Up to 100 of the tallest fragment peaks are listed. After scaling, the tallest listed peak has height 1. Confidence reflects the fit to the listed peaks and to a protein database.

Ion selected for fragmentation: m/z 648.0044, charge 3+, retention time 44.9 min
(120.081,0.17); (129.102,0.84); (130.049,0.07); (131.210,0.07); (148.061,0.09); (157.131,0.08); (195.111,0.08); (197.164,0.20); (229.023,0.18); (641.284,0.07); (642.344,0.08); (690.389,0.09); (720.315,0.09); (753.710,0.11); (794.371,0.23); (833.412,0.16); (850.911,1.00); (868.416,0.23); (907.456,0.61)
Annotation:
mz,ion
120.081,imm(F)
130.049,y(1)-H2O
148.061,y(1)
794.371,y(13)^2
850.911,y(14)^2
868.416,y(7)
907.456,y(15)^2
Top hit: KILYARDVDQRSTTFE (0.90)
Theoretical neutral mass: 1940.9956 Da
Precursor error: -2.2 ppm
Intensity explained: 54%
Cleavages seen: 5 of 15
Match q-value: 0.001

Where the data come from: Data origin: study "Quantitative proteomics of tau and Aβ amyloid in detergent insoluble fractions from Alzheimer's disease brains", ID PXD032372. The origin of the sample is Homo sapiens. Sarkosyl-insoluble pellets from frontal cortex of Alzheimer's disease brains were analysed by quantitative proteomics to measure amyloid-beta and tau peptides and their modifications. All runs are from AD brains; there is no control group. Experimental condition: material: frontal cortex; clinical group: Alzheimer's disease. The peptides result from digestion with Lys-N. The instrument was Orbitrap Eclipse, and the fragmentation method was HCD.